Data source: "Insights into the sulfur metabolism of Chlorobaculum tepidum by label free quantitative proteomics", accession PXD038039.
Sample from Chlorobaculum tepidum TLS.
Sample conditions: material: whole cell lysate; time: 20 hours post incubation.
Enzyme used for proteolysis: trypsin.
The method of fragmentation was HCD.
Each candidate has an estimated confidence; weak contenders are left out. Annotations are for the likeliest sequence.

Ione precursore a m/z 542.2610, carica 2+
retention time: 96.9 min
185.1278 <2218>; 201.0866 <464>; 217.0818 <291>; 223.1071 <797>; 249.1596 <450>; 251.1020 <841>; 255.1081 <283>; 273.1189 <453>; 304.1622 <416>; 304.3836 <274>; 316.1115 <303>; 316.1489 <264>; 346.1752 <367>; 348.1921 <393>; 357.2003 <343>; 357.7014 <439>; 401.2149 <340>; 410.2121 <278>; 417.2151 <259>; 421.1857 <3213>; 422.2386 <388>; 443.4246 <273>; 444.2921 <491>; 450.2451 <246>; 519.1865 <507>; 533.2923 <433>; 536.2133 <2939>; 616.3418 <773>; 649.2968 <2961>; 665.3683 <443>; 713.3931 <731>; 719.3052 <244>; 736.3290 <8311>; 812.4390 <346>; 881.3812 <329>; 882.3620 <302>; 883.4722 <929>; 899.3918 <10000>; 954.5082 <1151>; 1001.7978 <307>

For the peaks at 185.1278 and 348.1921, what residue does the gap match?
That is a gap of 163.0643, so it matches tyrosine (Y) (residue mass 163.0633).

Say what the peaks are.
- y3 +MDR, 421.1857
- y4 +D, 536.2133
- y5 +L, 649.2968
- y6 +S, 736.3290
- y7 +Y, 899.3918
- b2 +AL, 185.1278
- b3 +Y, 348.1921
- y2-NH3, 273.1189
- y4-NH3, 519.1865
- y5-H2O 2+, 316.1489
- y6-NH3, 719.3052
- y7-H2O, 881.3812
- y7-NH3, 882.3620
- b4-H2O, 417.2151
- internal YS-CO, 223.1071
- internal YS, 251.1020

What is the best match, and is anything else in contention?
ALYSLDMDR (confident)

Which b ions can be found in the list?
b2 and b3.

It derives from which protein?
arsenite-transporting ATPase (CT0348, Q8KFH8), residues 386 to 394.

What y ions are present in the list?
y3, y4, y5, y6 and y7.